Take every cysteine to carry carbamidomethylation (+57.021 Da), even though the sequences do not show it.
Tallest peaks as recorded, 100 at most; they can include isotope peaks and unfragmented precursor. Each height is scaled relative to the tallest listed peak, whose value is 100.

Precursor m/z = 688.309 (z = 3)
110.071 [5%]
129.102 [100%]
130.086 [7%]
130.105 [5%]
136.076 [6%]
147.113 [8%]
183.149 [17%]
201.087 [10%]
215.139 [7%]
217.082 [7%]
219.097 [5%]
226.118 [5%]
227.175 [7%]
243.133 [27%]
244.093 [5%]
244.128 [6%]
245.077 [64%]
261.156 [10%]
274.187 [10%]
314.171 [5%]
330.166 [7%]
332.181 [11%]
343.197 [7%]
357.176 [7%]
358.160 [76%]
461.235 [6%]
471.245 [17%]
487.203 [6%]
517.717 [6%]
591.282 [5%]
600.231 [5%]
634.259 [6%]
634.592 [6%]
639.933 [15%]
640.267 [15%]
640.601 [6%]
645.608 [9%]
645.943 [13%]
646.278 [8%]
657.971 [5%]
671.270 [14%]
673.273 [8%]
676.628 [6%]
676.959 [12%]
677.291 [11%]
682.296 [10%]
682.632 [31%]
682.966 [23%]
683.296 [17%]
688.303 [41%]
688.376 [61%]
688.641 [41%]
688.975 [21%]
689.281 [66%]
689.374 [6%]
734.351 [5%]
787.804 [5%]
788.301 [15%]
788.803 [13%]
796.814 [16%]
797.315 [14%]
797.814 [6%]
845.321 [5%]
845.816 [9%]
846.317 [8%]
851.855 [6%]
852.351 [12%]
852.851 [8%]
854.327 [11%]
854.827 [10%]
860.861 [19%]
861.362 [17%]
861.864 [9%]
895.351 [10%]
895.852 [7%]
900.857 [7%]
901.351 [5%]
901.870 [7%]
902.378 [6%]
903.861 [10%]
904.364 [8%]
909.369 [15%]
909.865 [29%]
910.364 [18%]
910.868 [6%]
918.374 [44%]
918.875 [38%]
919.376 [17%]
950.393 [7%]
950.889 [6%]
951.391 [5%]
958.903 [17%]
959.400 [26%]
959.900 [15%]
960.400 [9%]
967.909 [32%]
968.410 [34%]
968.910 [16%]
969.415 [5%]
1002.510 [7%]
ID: KVDKNDEAEYVCIAENK with a potassium ion in place of a proton (+37.956 Da) (unlocalised) - 90%
Source protein: Neural cell adhesion molecule 1 (NCAM1, P31836)
Organism: Bos taurus
Fragment ions: y(1)-H2O 129.102, y(1)-NH3 130.086, y(1)-H2O M+1 130.105, immonium Y 136.076, y(1) 147.113, y(2)-NH3 244.128, y(2) 261.156, IAE internal 314.171, b(3) 343.197, y(4) 461.235, y(16)^3 645.608, y(16)^3 M+1 645.943, y(16)^3 M+2 646.278, y(11)-H2O^2 673.273, precursor-H2O^3 682.296, precursor-NH3^3 682.632, precursor-NH3^3 M+1 682.966, precursor-NH3^3 M+2 683.296, precursor^3 688.303, precursor^3 M+1 688.641, precursor^3 M+2 688.975, y(6) 734.351, y(13)-H2O^2 787.804, y(13)-NH3^2 788.301, y(13)-NH3^2 M+1 788.803, y(13)^2 796.814, y(13)^2 M+1 797.315, y(13)^2 M+2 797.814, y(14)-H2O^2 851.855, y(14)-NH3^2 852.351, y(14)-NH3^2 M+1 852.851, y(14)^2 860.861, y(14)^2 M+1 861.362, y(14)^2 M+2 861.864, y(15)-H2O^2 909.369, y(15)-NH3^2 909.865, y(15)-NH3^2 M+1 910.364, y(15)-NH3^2 M+2 910.868, y(15)^2 918.374, y(15)^2 M+1 918.875, y(15)^2 M+2 919.376, b(16)-NH3^2 950.393, b(16)-NH3^2 M+1 950.889, b(16)-NH3^2 M+2 951.391, b(16)^2 958.903, y(16)-NH3^2 959.400, y(16)-NH3^2 M+1 959.900, y(16)-NH3^2 M+2 960.400, y(16)^2 967.909, y(16)^2 M+1 968.410, y(16)^2 M+2 968.910, y(16)^2 M+3 969.415

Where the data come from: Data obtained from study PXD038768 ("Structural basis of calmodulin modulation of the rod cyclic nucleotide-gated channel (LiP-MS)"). The biological source of the sample is Bos taurus. Experimental condition: material: rod outer segment membranes. Digestion was done with trypsin. Run on Orbitrap Exploris 480, fragmented with HCD.